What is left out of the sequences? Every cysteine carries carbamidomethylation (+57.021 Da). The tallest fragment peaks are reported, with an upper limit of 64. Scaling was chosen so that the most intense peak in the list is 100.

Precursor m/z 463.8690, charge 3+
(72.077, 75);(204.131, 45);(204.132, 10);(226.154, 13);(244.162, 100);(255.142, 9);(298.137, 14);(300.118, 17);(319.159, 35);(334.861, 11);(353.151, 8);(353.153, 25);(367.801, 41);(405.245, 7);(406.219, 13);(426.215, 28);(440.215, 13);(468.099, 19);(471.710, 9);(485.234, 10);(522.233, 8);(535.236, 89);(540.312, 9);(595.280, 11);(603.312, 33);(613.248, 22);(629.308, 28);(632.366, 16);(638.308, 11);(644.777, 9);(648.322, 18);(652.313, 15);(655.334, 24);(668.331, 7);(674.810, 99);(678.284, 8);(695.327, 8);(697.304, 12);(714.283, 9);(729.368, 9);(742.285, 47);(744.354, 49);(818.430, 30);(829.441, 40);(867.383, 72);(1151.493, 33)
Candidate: THNMEELSEN[Deamidated]GK, probability 0.95
Error: -1.9 ppm; Cleavages seen: 9 of 11; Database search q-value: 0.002; Species: Cuniculiplasma divulgatum
Assigned peaks:
(72.077, 75) <?>;(204.131, 45) <?>;(204.132, 10) <y2>;(226.154, 13) <?>;(244.162, 100) <?>;(255.142, 9) <?>;(298.137, 14) <?>;(300.118, 17) <?>;(319.159, 35) <y3>;(334.861, 11) <?>;(353.151, 8) <?>;(353.153, 25) <b3>;(367.801, 41) <?>;(405.245, 7) <?>;(406.219, 13) <?>;(426.215, 28) <?>;(440.215, 13) <?>;(468.099, 19) <?>;(471.710, 9) <b8 2+>;(485.234, 10) <?>;(522.233, 8) <?>;(535.236, 89) <y5>;(540.312, 9) <?>;(595.280, 11) <?>;(603.312, 33) <?>;(613.248, 22) <b5>;(629.308, 28) <?>;(632.366, 16) <?>;(638.308, 11) <?>;(644.777, 9) <y11 2+>;(648.322, 18) <y6>;(652.313, 15) <?>;(655.334, 24) <?>;(668.331, 7) <?>;(674.810, 99) <?>;(678.284, 8) <?>;(695.327, 8) <?>;(697.304, 12) <?>;(714.283, 9) <?>;(729.368, 9) <?>;(742.285, 47) <b6>;(744.354, 49) <?>;(818.430, 30) <?>;(829.441, 40) <?>;(867.383, 72) <?>;(1151.493, 33) <y10>

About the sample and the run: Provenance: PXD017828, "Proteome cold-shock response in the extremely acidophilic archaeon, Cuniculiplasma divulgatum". The sample derives from Cuniculiplasma divulgatum. Sample conditions: strain: S5 (JCM 30642T); material: cells; medium: modified DSMZ medium 88. Enzymatic digestion was performed using trypsin.